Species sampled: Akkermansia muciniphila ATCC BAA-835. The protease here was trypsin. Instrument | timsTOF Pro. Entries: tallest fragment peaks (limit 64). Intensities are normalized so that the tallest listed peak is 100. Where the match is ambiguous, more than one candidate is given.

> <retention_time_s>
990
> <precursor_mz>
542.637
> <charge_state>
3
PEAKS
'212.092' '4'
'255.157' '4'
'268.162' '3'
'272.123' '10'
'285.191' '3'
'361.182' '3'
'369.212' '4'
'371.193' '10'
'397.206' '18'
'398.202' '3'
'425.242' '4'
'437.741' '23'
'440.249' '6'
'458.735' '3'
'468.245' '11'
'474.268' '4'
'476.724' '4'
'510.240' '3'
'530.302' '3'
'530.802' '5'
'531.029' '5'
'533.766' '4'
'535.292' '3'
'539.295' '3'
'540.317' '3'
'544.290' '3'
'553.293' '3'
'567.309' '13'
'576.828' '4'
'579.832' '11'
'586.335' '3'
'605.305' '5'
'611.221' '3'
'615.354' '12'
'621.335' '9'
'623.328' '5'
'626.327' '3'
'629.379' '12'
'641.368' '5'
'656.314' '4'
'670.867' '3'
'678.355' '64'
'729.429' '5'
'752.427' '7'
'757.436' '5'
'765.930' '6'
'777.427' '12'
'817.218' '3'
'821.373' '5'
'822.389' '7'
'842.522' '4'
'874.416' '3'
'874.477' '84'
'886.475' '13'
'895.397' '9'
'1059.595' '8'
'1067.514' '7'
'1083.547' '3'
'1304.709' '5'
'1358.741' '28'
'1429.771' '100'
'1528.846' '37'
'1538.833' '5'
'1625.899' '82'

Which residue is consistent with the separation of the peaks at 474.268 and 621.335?
Gap: 147.067 | Match: phenylalanine (F) | Residue mass: 147.068

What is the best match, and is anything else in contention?
PVAEAVGKPVGFLEGR
Est. probability: 0.99
Close rivals: n/a

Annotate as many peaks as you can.
268.162 = b3; 272.123 = int(AEA); 285.191 = int(VGK); 361.182 = y3; 369.212 = a4; 371.193 = int(VAEA); 397.206 = b4; 425.242 = b9 2+; 437.741 = y8 2+; 440.249 = a5; 468.245 = b5; 474.268 = y4; 530.302 = y10 2+; 567.309 = b6; 576.828 = b12 2+; 579.832 = y11 2+; 615.354 = y12 2+; 621.335 = y5; 670.867 = y13-H2O 2+; 678.355 = y6; 752.427 = b8; 777.427 = y7; 874.477 = y8; 1059.595 = y10; 1358.741 = y13; 1429.771 = y14; 1528.846 = y15; 1625.899 = precursor

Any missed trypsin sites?
Missed cleavages: none.

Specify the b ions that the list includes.
b3, b4, b5, b6, b8, b9 and b12.

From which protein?
Trigger factor (tig, B2UQZ3), residues 176 to 191.